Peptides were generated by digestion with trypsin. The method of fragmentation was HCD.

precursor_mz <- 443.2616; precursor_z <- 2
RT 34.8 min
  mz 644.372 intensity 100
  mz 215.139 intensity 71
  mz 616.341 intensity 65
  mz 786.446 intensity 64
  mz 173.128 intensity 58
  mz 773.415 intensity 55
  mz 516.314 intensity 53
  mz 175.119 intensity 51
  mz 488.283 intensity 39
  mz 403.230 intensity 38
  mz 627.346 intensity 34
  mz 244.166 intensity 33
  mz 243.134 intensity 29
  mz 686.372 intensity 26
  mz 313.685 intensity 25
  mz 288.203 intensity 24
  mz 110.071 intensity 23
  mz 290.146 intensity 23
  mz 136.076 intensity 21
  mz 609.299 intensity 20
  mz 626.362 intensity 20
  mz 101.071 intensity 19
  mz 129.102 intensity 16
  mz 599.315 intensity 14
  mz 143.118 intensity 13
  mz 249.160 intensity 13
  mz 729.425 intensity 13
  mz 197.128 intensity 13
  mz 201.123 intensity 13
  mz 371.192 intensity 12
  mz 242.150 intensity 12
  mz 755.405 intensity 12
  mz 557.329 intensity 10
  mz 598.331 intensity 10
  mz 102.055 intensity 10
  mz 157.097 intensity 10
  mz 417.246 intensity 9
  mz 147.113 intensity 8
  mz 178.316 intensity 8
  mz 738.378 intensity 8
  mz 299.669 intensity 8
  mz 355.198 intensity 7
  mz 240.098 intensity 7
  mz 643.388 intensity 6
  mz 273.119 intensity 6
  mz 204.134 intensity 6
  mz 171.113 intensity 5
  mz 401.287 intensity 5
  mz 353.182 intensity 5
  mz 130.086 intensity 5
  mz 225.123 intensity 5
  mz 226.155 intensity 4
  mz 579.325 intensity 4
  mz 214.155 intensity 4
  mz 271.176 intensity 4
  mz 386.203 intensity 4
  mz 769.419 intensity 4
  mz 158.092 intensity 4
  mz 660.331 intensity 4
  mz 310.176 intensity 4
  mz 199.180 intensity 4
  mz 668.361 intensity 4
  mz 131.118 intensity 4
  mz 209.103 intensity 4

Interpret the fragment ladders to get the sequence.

The 2+ precursor ion, m/z 443.2616, has neutral mass 884.509 Da.

y series, read from the C-terminus, starting from water plus a proton (19.018):
y1 175.119: +156.101 = R
y2 288.203: +113.084 = L/I
y3 417.246: +129.043 = E
y4 488.283: +71.037 = A
y5 616.341: +128.058 = Q
y6 729.425: +113.084 = L/I
y7 786.446: +57.021 = G
MH+ - last y ion: 99.07 = V

Peptide match VGIQAEIR; calc. mass 884.508 Da. The steps do not tell L from I, so the letters chosen there are not shown by the ladders.

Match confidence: 99%
Assignments:
Q immonium 101.07
E immonium 102.06
a2 129.10
b2 157.10
y1-NH3 158.09
y1 175.12
y2-NH3 271.18
y2 288.20
y5-H2O 2+ 299.67
y3 417.25
y4 488.28
y5-NH3 599.32
y5 616.34
y6 729.43
y7-NH3 769.42
y7 786.45